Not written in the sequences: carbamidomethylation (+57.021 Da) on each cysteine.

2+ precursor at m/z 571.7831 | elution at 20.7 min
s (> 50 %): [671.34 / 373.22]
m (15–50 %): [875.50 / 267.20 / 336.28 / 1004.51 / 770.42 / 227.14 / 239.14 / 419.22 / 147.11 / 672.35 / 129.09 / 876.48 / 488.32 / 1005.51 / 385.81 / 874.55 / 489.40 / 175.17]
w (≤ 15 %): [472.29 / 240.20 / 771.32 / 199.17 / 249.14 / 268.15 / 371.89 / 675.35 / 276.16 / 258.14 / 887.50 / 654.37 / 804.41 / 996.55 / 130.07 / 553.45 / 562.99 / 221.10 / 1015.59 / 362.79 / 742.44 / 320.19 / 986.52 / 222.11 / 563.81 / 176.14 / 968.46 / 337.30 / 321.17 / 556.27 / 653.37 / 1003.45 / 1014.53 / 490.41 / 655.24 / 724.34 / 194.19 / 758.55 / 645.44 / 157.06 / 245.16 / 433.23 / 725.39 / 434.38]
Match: RFDHDVPEK [high, 99%]
PTMs: none
Chemical formula: C50H75N15O16
Calculated mass: 1141.5516 Da
Intensity explained: 48%
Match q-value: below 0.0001
Organism: Mycolicibacterium smegmatis
Order taken from the database: F2-D3, P7-E8
What each peak is:
ion	m/z
y1 +K	147.11
y3 +PE	373.22
y4 +V	472.29
y6 +HD	724.34
y6++	362.79
y8 +FD	986.52
b3 +RFD	419.22
b4 +H	556.27
b5 +D	671.34
b5++	336.28
b6 +V	770.42
b6++	385.81
b8 +PE	996.55
y2-H2O	258.14
b5-H2O	653.37
b5-NH3	654.37
a6	742.44
a1 or y1-H2O	129.09
y2 or a2	276.16
p-H2O++	562.99
b5-NH3 13C	655.24
b5 13C	672.35
b6 13C	771.32

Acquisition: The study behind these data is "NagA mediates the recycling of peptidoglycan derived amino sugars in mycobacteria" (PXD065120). Source organism: Mycolicibacterium smegmatis. Conditions of this sample: material: whole cells; medium: Middlebrook 7H9; time: mid-exponential phase (OD600 0.8); genotype: wild type. Digestion was done with trypsin. The experiment used Orbitrap Fusion as its mass spectrometer. Fragment tolerance: 0.5 m/z.